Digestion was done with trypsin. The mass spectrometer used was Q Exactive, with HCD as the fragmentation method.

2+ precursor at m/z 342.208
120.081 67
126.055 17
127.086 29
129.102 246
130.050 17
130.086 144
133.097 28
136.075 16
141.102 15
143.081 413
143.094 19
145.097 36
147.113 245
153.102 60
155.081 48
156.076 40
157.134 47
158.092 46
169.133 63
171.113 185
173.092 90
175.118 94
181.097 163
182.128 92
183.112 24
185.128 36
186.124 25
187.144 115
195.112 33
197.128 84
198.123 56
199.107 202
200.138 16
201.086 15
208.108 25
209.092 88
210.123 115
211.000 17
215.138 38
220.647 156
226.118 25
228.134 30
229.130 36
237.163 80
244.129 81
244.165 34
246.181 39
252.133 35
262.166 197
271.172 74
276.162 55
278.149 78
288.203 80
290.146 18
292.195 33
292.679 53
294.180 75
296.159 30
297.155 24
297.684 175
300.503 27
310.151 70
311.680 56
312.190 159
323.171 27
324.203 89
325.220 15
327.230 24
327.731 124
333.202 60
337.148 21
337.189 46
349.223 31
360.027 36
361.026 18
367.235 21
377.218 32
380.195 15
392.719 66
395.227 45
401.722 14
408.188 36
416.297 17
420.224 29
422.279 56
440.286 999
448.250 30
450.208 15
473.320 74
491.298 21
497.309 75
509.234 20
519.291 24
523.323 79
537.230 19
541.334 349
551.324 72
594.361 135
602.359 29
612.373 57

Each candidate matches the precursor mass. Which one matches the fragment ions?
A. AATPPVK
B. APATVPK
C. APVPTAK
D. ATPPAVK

Pick A, AATPPVK. Matched b and y ions: 9 for A, 3 for B, 2 for C and 4 for D.

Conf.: 0.95
Assignments: 147.11 y1+, 246.18 y2+, 440.29 y4+, 220.65 y4++, 541.33 y5+, 271.17 y5++, 612.37 y6+, 143.08 b2+, 244.13 b3+, 129.10 y1-H2O+, 130.09 y1-NH3+, 422.28 y4-H2O+, 523.32 y5-H2O+, 262.17 y5-H2O++, 594.36 y6-H2O+, 297.68 y6-H2O++, 226.12 b3-H2O+, 323.17 b4-H2O+, 420.22 b5-H2O+, 519.29 b6-H2O+, 333.20 prec-H2O++, 145.10 int. AT-CO, 155.08 int. AT-H2O, 169.13 int. PV-CO, 171.11 int. TP-CO, 173.09 int. AT, 181.10 int. TP-H2O, 195.11 int. PP, 197.13 int. PV, 199.11 int. TP, 278.15 int. TPP-H2O, 294.18 int. PPV, 296.16 int. TPP, 395.23 int. TPPV